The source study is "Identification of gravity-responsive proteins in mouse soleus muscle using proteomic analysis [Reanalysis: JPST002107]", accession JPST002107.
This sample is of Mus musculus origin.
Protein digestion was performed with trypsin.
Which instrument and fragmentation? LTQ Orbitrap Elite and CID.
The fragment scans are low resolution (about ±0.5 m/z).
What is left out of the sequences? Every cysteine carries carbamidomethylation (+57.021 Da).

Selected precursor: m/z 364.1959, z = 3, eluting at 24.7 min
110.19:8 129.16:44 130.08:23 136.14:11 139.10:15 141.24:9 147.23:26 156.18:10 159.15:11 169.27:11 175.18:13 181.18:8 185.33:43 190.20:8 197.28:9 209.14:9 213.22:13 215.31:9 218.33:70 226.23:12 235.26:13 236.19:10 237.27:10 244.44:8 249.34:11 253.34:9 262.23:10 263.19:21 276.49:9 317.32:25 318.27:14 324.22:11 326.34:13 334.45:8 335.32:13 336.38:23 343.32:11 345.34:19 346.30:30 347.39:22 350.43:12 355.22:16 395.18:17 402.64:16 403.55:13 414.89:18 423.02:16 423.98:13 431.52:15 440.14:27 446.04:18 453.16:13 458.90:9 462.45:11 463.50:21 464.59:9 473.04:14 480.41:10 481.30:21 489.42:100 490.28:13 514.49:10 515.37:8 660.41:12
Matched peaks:
147.23  y1
218.33  y2
317.32  y3
489.42  y8^2
213.22  b2
350.43  b3
660.41  b5
473.04  b8^2
129.16  y1-H2O
185.33  a2
110.19  imm(H)
136.14  imm(Y)
Likeliest peptide: LVHYM[Oxidation]NVAK
Confidence: 0.99
Molecular formula: C49H79N13O13S | Theoretical neutral mass: 1089.5641 Da | Precursor mass error: +1.6 ppm | Explained intensity: 35% | Bond coverage: 7 of 8 | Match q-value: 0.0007 | Species: Mus musculus | Precursor neutral mass: 1089.566 Da